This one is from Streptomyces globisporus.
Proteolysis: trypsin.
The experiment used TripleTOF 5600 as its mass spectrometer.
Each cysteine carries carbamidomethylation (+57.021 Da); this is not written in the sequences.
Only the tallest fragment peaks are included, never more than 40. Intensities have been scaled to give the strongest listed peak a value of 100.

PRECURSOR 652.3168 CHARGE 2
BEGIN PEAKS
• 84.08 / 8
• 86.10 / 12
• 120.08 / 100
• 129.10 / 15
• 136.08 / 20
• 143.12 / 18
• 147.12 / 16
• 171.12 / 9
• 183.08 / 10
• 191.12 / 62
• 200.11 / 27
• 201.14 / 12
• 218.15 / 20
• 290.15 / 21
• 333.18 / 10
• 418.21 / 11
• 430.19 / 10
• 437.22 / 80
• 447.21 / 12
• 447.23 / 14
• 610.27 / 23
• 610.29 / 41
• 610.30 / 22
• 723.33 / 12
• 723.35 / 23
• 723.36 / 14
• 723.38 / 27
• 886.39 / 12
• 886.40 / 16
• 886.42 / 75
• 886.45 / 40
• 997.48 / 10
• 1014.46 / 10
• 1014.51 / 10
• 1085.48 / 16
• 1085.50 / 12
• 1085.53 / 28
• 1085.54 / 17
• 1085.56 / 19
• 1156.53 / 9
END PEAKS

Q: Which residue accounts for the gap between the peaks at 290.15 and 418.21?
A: With a residue mass of 128.06, glutamine (Q) matches the gap of 128.06.

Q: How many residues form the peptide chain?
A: 11 amino acid residues.

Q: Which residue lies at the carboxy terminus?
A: It is lysine (K).

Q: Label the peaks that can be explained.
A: y1+ +K 147.12, y2+ +A 218.15, y3+ +D 333.18, y4+ +N 447.23, y5+ +Y 610.29, y6+ +L 723.36, y7+ +Y 886.45, y8+ +Q 1014.51, y9+ +A 1085.53, b3+ +FAA 290.15, b4+ +Q 418.21, y1-H2O+ 129.10, y4-NH3+ 430.19, y8-NH3+ 997.48, a2+ 191.12, immonium K-NH3 84.08, immonium L/I 86.10, immonium F 120.08, immonium Y 136.08

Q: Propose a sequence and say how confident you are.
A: FAAQYLYNDAK, 0.99

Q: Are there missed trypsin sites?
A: Zero missed sites.

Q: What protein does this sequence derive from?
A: Branched-chain amino acid ABC transporter substrate-binding protein (D3105_29850, A0A423URP7), residues 177 to 187 (shared; other genes: 1).

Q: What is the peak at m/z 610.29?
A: The peak at m/z 610.29 is the ion y5+, which here means the last 5 residues (YNDAK), charge 1+.